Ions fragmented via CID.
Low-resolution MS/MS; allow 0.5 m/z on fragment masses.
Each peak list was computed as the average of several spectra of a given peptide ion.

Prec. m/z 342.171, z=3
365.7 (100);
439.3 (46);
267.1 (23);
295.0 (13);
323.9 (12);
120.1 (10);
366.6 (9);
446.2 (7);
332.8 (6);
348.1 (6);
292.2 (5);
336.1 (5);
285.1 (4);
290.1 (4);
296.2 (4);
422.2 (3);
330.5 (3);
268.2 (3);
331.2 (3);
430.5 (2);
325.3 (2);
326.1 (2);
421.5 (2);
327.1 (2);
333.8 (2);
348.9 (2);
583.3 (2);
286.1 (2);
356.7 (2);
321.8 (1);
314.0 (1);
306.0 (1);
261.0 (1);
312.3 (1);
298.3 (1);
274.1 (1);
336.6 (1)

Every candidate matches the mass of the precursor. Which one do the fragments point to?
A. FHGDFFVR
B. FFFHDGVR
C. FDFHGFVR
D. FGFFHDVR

Candidate B. A count of matched b and y ions gives 4 for A, 10 for B, 3 for C and 2 for D.

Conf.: confident, 99%
Peak annotations: {"331.2": "y3", "446.2": "y4", "292.2": "y5++", "365.7": "y6++", "439.3": "y7++", "295.0": "b2", "290.1": "b4++", "267.1": "a2", "120.1": "imm F"}